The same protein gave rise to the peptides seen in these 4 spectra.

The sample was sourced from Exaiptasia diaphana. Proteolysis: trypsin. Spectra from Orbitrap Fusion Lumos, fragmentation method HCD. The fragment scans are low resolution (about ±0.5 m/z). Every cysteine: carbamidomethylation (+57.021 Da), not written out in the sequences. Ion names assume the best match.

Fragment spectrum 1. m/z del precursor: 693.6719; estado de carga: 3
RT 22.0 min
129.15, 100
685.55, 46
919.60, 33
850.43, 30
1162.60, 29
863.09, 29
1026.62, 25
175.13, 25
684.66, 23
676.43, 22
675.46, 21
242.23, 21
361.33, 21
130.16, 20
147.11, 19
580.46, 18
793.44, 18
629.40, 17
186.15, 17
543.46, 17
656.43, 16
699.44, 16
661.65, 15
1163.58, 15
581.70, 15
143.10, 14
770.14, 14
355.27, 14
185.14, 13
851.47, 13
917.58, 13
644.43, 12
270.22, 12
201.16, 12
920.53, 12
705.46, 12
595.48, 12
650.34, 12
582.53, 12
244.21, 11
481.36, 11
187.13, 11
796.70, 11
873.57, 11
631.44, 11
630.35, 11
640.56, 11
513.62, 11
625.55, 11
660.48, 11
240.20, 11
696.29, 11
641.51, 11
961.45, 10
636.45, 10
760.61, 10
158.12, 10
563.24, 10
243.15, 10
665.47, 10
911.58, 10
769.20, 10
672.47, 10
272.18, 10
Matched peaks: y1-H2O = 129.15; y16++ = 919.60; y7 = 850.43; y10 = 1162.60; y15++ = 863.09; b2 = 242.23; y1 = 147.11; y6 = 793.44; y10 M+1 = 1163.58; y13++ = 770.14; b3 = 355.27; y7 M+1 = 851.47; b8 = 917.58; y12++ = 705.46; y11++ = 625.55; y5 = 696.29; y8-NH3 = 961.45
Assignment: LKLSVECSPSQGPCCTKK (prob. 99%)

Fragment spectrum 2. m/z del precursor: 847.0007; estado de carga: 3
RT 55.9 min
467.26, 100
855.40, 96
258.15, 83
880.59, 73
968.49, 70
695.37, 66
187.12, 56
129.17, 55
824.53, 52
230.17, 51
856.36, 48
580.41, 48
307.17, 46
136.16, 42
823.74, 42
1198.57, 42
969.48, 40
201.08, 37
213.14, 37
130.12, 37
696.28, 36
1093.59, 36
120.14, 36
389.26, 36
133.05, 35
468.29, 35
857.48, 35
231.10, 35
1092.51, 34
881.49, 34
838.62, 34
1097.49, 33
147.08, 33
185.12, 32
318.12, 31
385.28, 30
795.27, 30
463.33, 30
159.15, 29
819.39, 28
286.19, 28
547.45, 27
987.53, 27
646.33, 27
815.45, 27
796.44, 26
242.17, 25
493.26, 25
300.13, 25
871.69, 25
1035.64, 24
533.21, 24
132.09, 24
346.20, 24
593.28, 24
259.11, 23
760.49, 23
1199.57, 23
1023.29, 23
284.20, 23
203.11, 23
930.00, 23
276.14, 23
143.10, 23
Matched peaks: y3 = 467.26; y6 = 855.40; y7 = 968.49; y5 = 695.37; y1-H2O = 129.17; y6 M+1 = 856.36; y4 = 580.41; y2 = 307.17; imm. Y = 136.16; y9 = 1198.57; y7 M+1 = 969.48; y5 M+1 = 696.28; y3 M+1 = 468.29; y8 = 1097.49; y1 = 147.08; b4 = 463.33; y9 M+1 = 1199.57; b2-H2O = 203.11
Assignment: YGLEECQCTAETELCDICCK (prob. 99%)

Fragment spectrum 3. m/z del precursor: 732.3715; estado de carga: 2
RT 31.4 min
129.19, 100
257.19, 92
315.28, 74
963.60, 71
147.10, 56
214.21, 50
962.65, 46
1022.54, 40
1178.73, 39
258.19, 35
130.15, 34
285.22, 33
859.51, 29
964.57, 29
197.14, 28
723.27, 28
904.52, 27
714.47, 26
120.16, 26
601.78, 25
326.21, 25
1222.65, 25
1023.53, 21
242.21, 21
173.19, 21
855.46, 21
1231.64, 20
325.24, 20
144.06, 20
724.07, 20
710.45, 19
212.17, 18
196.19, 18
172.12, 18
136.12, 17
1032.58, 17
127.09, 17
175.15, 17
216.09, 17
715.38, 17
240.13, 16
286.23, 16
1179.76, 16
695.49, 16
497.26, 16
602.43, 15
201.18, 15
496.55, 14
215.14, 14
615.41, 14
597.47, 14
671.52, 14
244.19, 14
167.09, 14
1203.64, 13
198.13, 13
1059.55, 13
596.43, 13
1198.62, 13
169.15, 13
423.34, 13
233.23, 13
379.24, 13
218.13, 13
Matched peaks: y1-H2O = 129.19; y3 or a3 = 315.28; y1 = 147.10; a2 = 214.21; y9 = 1022.54; y8 = 859.51; prec-H2O++ = 723.27; b3-NH3 = 326.21; y11 = 1222.65; y9 M+1 = 1023.53; b2 = 242.21; b3-H2O = 325.24; imm. Y = 136.12; b9-H2O = 1032.58; y2-NH3 = 201.18; y6 = 615.41; y2 = 218.13
Assignment: QITVYDESNVPAK (prob. 99%)

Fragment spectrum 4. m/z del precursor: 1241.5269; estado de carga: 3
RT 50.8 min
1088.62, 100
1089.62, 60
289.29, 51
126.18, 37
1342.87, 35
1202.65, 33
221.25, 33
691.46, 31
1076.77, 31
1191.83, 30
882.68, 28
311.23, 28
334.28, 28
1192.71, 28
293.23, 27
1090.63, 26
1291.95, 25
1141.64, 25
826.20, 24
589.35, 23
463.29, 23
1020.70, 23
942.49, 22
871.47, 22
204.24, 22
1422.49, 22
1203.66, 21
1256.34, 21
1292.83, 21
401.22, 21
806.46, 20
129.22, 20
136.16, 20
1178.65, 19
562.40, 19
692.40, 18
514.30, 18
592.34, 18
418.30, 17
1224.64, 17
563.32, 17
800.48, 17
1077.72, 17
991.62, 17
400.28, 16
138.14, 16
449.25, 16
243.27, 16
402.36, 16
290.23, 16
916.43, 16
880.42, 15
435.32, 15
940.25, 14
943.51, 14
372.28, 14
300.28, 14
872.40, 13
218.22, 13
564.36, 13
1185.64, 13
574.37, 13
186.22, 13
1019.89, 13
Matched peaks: y10 = 1088.62; y10 M+1 = 1089.62; y3 = 289.29; y11 = 1202.65; b2 = 221.25; y6 = 691.46; y18++ = 1076.77; y20++ = 1191.83; y15++ = 882.68; b3 = 334.28; y22++ = 1291.95; y14++ = 826.20; b4 = 463.29; y24++ = 1422.49; y11 M+1 = 1203.66; y21++ = 1256.34; y7 = 806.46; y1-H2O = 129.22; imm. Y = 136.16; y5 = 562.40; y6 M+1 = 692.40; b5 = 592.34; y9 = 991.62; y4 = 402.36; b7 = 880.42; a4 = 435.32; y16++ = 940.25; y2 = 218.22; y11-NH3 = 1185.64; b5-H2O = 574.37; y17++ = 1019.89
Assignment: YGLEECQCTAETELCDICCKNPGKDECLAAK (prob. 99%)

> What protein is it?
ADAM10 endopeptidase (A0A913XV00).

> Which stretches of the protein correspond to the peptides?
QITVYDESNVPAK (259-271), LKLSVECSPSQGPCCTKK (473-490), YGLEECQCTAETELCDICCK (551-570), YGLEECQCTAETELCDICCKNPGKDECLAAK (551-581).

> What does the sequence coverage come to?
9% coverage, from 62 of 712 residues.